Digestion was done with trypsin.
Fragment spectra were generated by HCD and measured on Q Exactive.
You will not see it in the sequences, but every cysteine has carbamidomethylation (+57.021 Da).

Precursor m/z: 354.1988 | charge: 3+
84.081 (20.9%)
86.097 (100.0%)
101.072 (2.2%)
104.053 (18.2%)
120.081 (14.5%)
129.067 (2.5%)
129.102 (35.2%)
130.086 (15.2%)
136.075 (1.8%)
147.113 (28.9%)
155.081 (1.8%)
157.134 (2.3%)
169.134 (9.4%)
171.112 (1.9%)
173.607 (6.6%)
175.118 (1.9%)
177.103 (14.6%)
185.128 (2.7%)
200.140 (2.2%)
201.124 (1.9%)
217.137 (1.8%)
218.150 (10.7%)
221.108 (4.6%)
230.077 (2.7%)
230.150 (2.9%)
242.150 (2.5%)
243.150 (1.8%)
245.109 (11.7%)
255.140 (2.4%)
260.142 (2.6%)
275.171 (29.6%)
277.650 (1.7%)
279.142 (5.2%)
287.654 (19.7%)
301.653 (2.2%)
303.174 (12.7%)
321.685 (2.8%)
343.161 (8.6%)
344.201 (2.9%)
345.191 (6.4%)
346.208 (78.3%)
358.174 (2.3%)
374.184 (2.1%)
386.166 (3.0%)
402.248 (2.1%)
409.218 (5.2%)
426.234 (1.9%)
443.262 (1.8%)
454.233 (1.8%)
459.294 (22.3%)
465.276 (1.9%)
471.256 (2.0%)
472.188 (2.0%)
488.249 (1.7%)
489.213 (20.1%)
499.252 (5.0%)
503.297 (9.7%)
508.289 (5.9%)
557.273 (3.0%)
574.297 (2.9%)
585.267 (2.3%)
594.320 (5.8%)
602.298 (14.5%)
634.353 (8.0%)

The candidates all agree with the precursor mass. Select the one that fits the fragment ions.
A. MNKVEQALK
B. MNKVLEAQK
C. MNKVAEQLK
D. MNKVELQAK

Choice D, MNKVELQAK. In terms of matched b and y ions, the counts are 8 for A, 7 for B, 4 for C and 11 for D.

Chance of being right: 99%
Labelled peaks: 84.081 [immonium K-17], 86.097 [immonium L/I], 101.072 [immonium Q], 104.053 [immonium M], 129.102 [y1-18], 130.086 [y1-17], 147.113 [y1], 173.607 [y3^2], 200.140 [y2-18], 201.124 [y2-17], 218.150 [y2], 230.150 [y4^2], 242.150 [int(LQ)], 301.653 [b5^2], 344.201 [y6^2], 346.208 [y3], 374.184 [b3], 459.294 [y4], 465.276 [y8^2], 471.256 [int(NKVE)], 585.267 [b5-17], 602.298 [b5]